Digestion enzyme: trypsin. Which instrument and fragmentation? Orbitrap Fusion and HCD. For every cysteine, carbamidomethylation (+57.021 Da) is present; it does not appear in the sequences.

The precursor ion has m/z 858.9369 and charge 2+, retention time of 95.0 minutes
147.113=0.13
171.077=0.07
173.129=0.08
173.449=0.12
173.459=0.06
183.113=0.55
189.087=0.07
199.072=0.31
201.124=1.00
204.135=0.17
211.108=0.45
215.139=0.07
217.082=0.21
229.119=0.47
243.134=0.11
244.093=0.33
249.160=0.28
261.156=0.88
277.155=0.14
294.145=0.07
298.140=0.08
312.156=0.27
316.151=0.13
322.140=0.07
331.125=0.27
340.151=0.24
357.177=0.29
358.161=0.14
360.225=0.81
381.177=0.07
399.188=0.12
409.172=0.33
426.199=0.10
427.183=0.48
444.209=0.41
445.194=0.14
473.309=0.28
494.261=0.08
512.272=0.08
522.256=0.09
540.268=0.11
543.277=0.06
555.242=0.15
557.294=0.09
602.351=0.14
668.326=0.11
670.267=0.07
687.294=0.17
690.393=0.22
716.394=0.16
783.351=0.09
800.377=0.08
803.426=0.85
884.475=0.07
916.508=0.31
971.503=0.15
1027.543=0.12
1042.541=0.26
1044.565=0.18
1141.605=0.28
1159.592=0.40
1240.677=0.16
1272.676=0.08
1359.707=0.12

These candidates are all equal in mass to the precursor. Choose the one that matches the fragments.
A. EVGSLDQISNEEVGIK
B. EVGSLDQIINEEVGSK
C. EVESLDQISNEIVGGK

C
Number of matched b and y ions: 2 for A, 2 for B and 16 for C.

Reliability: 0.99
Matched peaks:
y(1): 147.113
y(2): 204.135
y(3): 261.156
y(4): 360.225
y(5): 473.309
y(6): 602.351
y(7): 716.394
y(8): 803.426
y(9): 916.508
y(10): 1044.565
y(11): 1159.592
y(12): 1272.676
y(13): 1359.707
b(2): 229.119
b(3): 358.161
b(4): 445.194
y(10)-NH3: 1027.543
b(2)-H2O: 211.108
b(3)-H2O: 340.151
b(4)-H2O: 427.183
b(5)-H2O: 540.268
b(7)-H2O: 783.351
a(2): 201.124
internal ES-CO: 189.087
internal ES-H2O: 199.072
internal EI-CO: 215.139
internal ES: 217.082
internal EI: 243.134
internal DQ: 244.093
internal VES-H2O: 298.140
internal VES: 316.151
internal SNE: 331.125
internal LDQ: 357.177
internal SLDQ: 444.209